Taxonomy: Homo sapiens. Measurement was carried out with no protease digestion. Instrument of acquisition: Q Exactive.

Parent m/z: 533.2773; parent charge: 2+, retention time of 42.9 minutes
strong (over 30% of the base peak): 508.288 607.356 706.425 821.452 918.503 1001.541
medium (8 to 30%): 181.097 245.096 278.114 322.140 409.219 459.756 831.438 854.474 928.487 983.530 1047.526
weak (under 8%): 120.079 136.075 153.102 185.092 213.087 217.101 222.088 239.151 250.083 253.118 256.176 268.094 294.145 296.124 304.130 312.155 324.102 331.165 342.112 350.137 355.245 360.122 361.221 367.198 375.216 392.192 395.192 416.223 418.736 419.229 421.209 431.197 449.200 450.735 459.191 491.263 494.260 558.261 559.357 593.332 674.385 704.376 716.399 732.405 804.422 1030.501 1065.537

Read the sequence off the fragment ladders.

A neutral mass of 1064.540 Da follows from the precursor at m/z 533.2773 with charge 2+.

The y series is read from the C-terminus and starts from water plus a proton (19.018):
y2 253.118: +234.100 = possibly A + Y, or F + S, or H + P (order not shown)
y3 409.219: +156.101 = R
y4 508.288: +99.069 = V
y5 607.356: +99.068 = V
y6 706.425: +99.069 = V
y7 821.452: +115.027 = D
y8 918.503: +97.051 = P
What remains between the final y ion and the whole peptide (MH+)? 147.04 = M(+15.99)

Reading the b ions from the N-terminus, with a proton (1.007) as the start:
b2 245.096: +244.089 = possibly D + E, or M(+15.99) + P (order not shown)
b3 360.122: +115.026 = D
b4 459.191: +99.069 = V
b5 558.261: +99.070 = V

Putting the steps together: M(+15.99)PDVVVR[gap 234.100]. This is not a full sequence.

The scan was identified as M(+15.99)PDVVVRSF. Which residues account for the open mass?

Gap 234.100 -> SF (234.100)
Total: 1064.532 Da calculated, 1064.540 Da from the precursor.

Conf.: almost certain
Peak annotations: {"607.356": "y5", "821.452": "y7", "706.425": "y6", "508.288": "y4", "918.503": "y8", "409.219": "y3", "181.097": "b2-CH4SO", "245.096": "b2", "459.756": "y8^2", "459.191": "b4", "296.124": "b3-CH4SO", "213.087": "int PD", "360.122": "b3", "1065.537": "precursor", "217.101": "a2", "342.112": "b3-H2O", "312.155": "int PDV", "395.192": "b4-CH4SO", "120.079": "immonium F", "253.118": "y2", "431.197": "a4", "392.192": "y3-NH3", "558.261": "b5", "494.260": "b5-CH4SO", "491.263": "y4-NH3", "593.332": "b6-CH4SO", "256.176": "int VR", "804.422": "y7-NH3", "355.245": "int VVR", "185.092": "int PD-CO", "450.735": "b8^2"}